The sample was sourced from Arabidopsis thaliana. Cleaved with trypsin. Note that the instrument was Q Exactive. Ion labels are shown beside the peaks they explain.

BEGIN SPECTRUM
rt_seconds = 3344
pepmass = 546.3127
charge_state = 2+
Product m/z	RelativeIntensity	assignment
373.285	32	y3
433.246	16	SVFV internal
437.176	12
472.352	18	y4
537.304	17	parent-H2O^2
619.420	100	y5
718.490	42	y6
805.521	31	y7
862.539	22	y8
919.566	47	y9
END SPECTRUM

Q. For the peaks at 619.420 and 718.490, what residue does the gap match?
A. Gap of 99.070 observed, consistent with residue mass 99.068 for valine (V).

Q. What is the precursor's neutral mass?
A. That works out to 1090.611 Da: (m/z − 1.00728) × 2.

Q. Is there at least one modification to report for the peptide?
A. Modifications to report: none.

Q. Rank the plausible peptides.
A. GDGGSVFVLIK (99%)

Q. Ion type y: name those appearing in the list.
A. y3, y4, y5, y6, y7, y8 and y9.

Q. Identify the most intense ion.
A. At m/z 619.420 the ion is y5, which denotes the last 5 residues (FVLIK), charge 1+.

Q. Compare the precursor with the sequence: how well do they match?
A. The expected m/z is 546.3084, making the error +7.9 ppm.

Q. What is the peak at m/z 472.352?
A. The peak at m/z 472.352 comes from y4, that is, the last 4 residues (VLIK), charge 1+.